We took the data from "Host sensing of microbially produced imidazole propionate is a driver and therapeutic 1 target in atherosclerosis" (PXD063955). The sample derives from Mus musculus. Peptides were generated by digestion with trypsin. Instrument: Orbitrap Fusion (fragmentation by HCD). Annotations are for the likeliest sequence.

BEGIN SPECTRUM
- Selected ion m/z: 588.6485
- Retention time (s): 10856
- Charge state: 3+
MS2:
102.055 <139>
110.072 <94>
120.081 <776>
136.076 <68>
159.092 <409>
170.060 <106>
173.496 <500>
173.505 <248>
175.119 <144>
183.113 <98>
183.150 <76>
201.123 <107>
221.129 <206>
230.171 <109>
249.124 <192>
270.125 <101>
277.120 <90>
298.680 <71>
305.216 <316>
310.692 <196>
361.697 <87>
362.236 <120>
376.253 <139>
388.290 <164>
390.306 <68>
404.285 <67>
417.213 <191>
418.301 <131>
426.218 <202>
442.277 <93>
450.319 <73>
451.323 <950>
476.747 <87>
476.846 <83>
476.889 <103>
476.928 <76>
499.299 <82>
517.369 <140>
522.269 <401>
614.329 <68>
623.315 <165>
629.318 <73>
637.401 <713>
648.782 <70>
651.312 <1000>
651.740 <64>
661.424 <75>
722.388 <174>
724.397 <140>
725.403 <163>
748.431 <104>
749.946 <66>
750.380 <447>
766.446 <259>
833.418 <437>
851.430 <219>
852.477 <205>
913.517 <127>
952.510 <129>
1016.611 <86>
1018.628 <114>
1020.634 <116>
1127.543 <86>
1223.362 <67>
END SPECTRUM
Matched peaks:
451.32,y1 +K[TMTpro]
637.40,y2 +W
766.45,y3 +E
913.52,y4 +F
362.24,b1 +[TMTpro]-G
522.27,b2 +C[Carbamidomethyl]
651.31,b3 +E
750.38,b4 +V
851.43,b5 +T
1127.54,b7 +FE
310.69,y2-NH3 2+
748.43,y3-H2O
833.42,b5-H2O
623.32,a3
722.39,a4
183.11,internal VT-H2O
201.12,internal VT
221.13,internal TF-CO
249.12,internal TF
277.12,internal FE
102.06,Imm-E
120.08,Imm-F
159.09,Imm-W
305.22,cleaved tag
Best candidate: [TMTpro]-GC[Carbamidomethyl]EVTFEWK[TMTpro], very high
Modifications: a TMTpro tag on the N-terminus, carbamidomethylation on C2 and a TMTpro tag on K9; Mass error: +1.5 ppm; Explained intensity: 62%; Observed mass: 1762.924 Da